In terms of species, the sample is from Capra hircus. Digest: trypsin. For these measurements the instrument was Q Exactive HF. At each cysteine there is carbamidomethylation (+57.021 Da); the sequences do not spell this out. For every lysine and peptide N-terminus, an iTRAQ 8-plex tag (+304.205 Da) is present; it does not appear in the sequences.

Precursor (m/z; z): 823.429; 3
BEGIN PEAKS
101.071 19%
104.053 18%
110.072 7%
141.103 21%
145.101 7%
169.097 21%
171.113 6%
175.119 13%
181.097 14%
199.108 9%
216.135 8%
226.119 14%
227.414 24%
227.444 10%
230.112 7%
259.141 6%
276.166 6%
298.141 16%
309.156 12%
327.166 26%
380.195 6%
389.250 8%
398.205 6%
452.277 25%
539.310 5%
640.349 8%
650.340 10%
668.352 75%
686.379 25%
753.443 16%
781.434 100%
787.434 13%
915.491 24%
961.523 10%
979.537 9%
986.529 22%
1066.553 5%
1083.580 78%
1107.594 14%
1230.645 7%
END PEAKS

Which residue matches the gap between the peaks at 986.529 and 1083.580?
The gap equals 97.051 and corresponds to proline (P), which has a residue mass of 97.053.

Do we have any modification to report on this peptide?
No reportable modification.

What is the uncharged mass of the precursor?
The value is 2467.265 Da, the product of (m/z − 1.00728) and 3.

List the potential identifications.
FSELPTQMFPAGATPAEITR
Certainty: almost certain

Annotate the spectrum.
imm(Q) = 101.07, imm(M) = 104.05, int. PA-CO = 141.10, int. PA = 169.10, int. PT-CO = 171.11, y(1)+ = 175.12, int. PT-H2O = 181.10, int. PT = 199.11, int. PAG = 226.12, int. TQ = 230.11, y(2)-NH3+ = 259.14, y(2)+ = 276.17, int. PAE = 298.14, int. PTQ-H2O = 309.16, int. PTQ = 327.17, y(3)+ = 389.25, int. PAGAT = 398.21, b(1)+ = 452.28, b(2)+ = 539.31, a(3)+ = 640.35, b(3)-H2O+ = 650.34, b(3)+ = 668.35, y(6)+ = 686.38, a(4)+ = 753.44, b(4)+ = 781.43, y(7)+ = 787.43, y(9)+ = 915.49, b(6)-H2O+ = 961.52, b(6)+ = 979.54, y(10)+ = 986.53, y(11)-NH3+ = 1066.55, y(11)+ = 1083.58, b(7)+ = 1107.59, y(12)+ = 1230.65

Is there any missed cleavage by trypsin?
No missed sites.

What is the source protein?
Protein AAR2 homolog (AAR2, A0A8C2SDU7), residues 208 to 227.